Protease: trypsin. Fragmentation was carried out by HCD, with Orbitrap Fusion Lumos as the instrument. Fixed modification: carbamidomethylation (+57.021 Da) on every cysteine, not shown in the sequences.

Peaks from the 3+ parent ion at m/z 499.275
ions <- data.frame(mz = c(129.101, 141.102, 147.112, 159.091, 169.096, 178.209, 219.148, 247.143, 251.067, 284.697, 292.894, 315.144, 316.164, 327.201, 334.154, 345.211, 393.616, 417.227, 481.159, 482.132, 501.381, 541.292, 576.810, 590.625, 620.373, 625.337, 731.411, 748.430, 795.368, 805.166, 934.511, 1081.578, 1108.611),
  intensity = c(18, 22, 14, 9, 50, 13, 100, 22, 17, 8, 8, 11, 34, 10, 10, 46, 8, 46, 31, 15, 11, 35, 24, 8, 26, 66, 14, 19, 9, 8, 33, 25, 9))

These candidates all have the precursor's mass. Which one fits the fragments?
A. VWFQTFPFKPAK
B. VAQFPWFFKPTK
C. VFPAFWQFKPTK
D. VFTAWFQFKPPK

The peptide is VFPAFWQFKPTK (C).

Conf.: 99%
Ions assigned: 147.11 -> y(1), 345.21 -> y(3), 620.37 -> y(5), 748.43 -> y(6), 934.51 -> y(7), 1081.58 -> y(8), 541.29 -> y(8)(2+), 576.81 -> y(9)(2+), 625.34 -> y(10)(2+), 417.23 -> y(10)(3+), 247.14 -> b(2), 129.10 -> y(1)-H2O, 327.20 -> y(3)-H2O, 731.41 -> y(6)-NH3, 219.15 -> a(2), 141.10 -> int(PA-CO), 169.10 -> int(PA), 315.14 -> int(WQ), 316.16 -> int(FPA), 334.15 -> int(FW), 159.09 -> immonium W